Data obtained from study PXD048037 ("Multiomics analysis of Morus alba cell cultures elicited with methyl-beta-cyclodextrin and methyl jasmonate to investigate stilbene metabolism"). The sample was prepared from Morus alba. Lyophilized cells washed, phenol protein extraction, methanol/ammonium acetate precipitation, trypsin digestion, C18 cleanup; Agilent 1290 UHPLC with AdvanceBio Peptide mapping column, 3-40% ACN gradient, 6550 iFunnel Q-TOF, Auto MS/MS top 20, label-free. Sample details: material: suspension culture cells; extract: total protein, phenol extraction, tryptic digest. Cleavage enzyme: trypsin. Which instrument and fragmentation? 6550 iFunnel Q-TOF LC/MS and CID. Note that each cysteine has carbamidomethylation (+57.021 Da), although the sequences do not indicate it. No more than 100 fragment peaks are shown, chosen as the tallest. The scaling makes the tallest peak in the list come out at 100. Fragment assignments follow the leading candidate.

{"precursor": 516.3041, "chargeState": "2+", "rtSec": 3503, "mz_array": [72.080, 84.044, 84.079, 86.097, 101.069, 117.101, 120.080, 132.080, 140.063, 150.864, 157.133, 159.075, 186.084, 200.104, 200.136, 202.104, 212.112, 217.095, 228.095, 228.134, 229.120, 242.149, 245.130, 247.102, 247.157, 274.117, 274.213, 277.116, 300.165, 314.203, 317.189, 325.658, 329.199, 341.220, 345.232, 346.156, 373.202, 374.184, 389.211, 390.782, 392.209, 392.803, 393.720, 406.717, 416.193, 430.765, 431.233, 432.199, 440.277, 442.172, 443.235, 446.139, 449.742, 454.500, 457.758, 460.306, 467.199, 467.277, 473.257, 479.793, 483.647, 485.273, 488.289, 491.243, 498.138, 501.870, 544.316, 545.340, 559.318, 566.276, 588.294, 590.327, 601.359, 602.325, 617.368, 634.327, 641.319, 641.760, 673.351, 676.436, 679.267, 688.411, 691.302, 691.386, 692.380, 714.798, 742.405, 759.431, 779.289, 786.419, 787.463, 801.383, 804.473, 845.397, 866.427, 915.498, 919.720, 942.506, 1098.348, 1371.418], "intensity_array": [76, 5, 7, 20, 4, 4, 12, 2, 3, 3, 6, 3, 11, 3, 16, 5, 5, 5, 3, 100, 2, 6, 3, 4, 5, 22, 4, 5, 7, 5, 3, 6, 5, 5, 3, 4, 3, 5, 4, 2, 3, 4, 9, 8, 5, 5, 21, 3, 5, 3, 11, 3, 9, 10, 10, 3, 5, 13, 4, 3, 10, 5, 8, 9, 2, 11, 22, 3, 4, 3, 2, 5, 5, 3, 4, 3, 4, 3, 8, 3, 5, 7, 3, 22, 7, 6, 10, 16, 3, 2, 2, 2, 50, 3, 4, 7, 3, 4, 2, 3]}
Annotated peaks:
317.189 → y(3) +AAR
431.233 → y(4) +N
544.316 → y(5) +L
691.386 → y(6) +F
804.473 → y(7) +L
228.134 → b(2) +VQ
341.220 → b(3) +L
488.289 → b(4) +F
601.359 → b(5) +L
300.165 → y(3)-NH3
915.498 → y(8)-NH3
200.136 → a(2)
242.149 → internal QL
72.080 → imm. V
84.044 → imm. Q-NH3
86.097 → imm. L/I
120.080 → imm. F
Proposed peptide: VQLFLNAAR (98%)
Precursor error: +1.2 ppm | Explained intensity: 47% | Cleavages seen: 5 of 8 | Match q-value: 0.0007 | From protein: Putative ankyrin repeat protein (L484_024564, W9RTB3) | Precursor neutral mass: 1030.594 Da | Residues the ladder does not order: V1-Q2, A7-R9